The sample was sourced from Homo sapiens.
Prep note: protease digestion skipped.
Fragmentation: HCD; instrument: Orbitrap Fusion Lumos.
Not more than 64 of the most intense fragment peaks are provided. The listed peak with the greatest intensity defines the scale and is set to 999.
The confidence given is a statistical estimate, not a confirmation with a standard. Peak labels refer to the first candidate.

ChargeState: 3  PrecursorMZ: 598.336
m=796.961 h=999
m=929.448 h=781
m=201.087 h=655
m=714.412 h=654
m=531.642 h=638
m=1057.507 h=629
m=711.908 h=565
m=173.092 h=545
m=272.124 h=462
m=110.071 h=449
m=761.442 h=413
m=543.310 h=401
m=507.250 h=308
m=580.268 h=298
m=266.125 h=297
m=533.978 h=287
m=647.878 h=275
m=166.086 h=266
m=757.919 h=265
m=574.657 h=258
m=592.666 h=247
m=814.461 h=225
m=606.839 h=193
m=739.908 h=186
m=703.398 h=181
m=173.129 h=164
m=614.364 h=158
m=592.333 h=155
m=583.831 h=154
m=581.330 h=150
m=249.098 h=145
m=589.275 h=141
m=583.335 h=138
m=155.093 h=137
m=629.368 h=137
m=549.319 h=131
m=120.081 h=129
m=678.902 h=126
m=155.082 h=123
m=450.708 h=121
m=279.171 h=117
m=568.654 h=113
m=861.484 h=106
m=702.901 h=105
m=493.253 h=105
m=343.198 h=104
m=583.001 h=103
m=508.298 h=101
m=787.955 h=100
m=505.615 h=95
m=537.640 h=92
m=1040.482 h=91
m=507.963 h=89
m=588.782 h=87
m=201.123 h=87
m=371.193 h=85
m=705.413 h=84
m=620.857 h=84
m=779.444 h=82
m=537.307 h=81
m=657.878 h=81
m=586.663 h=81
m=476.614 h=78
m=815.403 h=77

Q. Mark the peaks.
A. 166.09 is y1 +F | 279.17 is y2 +L | 581.33 is y5 +SKS | 583.83 is y10++ | 647.88 is y11++ +K | 711.91 is y12++ +Q | 761.44 is y13++ +V | 507.96 is y13+++ | 796.96 is y14++ +A | 531.64 is y14+++ | 861.48 is y15++ +E | 574.66 is y15+++ | 201.09 is b2 +AE | 272.12 is b3 +A | 371.19 is b4 +V | 606.84 is b11++ | 757.92 is b14++ +SKS | 814.46 is b15++ +L | 702.90 is y12-H2O++ | 703.40 is y12-NH3++ | 787.96 is y14-H2O++ | 173.09 is a2 | 343.20 is a4 | 592.33 is prec-H2O+++ | 592.67 is prec-NH3+++ | 173.13 is SL-CO internal | 201.12 is SL internal | 120.08 is immonium F | 508.30 is y13+++ isotope

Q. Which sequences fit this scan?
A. {"AEAVQKSRKVDSKSLF": "high"}